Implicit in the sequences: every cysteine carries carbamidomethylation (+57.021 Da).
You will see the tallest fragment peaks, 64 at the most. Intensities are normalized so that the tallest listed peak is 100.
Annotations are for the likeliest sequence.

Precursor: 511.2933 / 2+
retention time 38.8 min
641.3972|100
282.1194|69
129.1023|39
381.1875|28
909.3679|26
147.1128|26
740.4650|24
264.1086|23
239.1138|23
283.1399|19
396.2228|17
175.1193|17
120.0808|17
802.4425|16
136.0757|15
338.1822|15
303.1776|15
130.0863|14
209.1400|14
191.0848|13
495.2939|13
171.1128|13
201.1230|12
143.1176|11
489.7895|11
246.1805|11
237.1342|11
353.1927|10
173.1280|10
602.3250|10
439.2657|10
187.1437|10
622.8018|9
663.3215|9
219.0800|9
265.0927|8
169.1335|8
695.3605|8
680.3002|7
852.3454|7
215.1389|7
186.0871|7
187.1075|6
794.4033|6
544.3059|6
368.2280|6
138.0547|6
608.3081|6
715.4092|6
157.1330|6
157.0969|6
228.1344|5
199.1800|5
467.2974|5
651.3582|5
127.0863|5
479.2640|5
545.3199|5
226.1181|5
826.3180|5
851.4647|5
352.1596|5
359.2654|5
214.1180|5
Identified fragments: 147.1128 [y1 +K], 246.1805 [y2 +V], 359.2654 [y3 +I], 641.3972 [y6 +PGQ], 740.4650 [y7 +V], 439.2657 [y8(2+) +H], 282.1194 [b2 +[Carbamyl]-TH], 381.1875 [b3 +V], 663.3215 [b6 +PGQ], 129.1023 [y1-H2O], 130.0863 [y1-NH3], 264.1086 [b2-H2O], 353.1927 [a3], 283.1399 [int(PGQ)], 396.2228 [int(PGQI)], 495.2939 [int(PGQIV)]
Proposed sequence: [Carbamyl]-THVPGQIVK (prob. 85%)
PTMs: carbamylation on the N-terminus; Calculated mass: 1020.5716 Da; Precursor mass error: +0.4 ppm; Intensity explained: 48%; Bond coverage: 6 of 8; Precursor neutral mass: 1020.572 Da; Order not fixed by the main ion series: P4-Q6

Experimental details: The sample: organism: human gut microbiota; material: fecal microbes (stool). The proteins underwent trypsin digestion. Mass spectrometer: Orbitrap Fusion. Fragmentation method: HCD.